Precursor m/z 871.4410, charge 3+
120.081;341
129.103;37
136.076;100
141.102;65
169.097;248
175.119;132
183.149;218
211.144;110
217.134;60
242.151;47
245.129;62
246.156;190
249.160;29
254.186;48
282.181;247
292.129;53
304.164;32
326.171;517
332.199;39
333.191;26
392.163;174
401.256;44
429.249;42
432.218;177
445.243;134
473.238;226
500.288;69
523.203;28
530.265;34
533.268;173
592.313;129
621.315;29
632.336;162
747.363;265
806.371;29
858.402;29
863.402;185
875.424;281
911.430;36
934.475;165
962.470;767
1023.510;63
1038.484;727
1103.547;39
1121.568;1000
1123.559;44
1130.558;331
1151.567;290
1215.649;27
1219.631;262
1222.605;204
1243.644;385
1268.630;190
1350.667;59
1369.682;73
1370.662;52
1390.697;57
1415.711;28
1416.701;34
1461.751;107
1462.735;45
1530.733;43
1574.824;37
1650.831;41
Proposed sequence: RTYEQGAGVPALFAIYQDVTGEAR (99%)
Molecular formula: C116H178N32O37
Calculated mass: 2611.3031 Da
Precursor mass error: -0.7 ppm
Share of listed intensity explained: 61%
Bond coverage: 16 of 23
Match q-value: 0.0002
From protein: Ketol-acid reductoisomerase (NADP(+)) (ilvC, P37253)
Protein's organism: Bacillus subtilis
Observed mass: 2611.301 Da
Order not shown by the fragments: R1-A7, G21-E22
Assignments: 962.470 [b9]; 1038.484 [y9]; 1243.644 [b12]; 120.081 [F immonium]; 1130.558 [b11]; 1151.567 [y10]; 875.424 [y8]; 747.363 [y7]; 169.097 [PA internal]; 282.181 [PAL internal]; 1222.605 [y11]; 246.156 [y2]; 863.402 [b8]; 432.218 [y4]; 533.268 [y5]; 934.475 [a9]; 632.336 [y6]; 175.119 [y1]; 1461.751 [b14]; 136.076 [Y immonium]; 1369.682 [y12]; 500.288 [PALFA internal]; 141.102 [PA-CO internal]; 1023.510 [y20-NH3 2+]; 292.129 [YQ internal]; 429.249 [PALF internal]; 332.199 [ALF internal]; 1574.824 [b15]; 530.265 [b10 2+]; 858.402 [y8-NH3]; 806.371 [b7]; 1215.649 [a12]

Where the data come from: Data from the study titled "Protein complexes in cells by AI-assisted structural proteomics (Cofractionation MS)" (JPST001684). The sample is from Bacillus subtilis subsp. subtilis str. 168. Experimental condition: strain: 168. Peptides were generated by digestion with trypsin. Spectrometer: Q Exactive.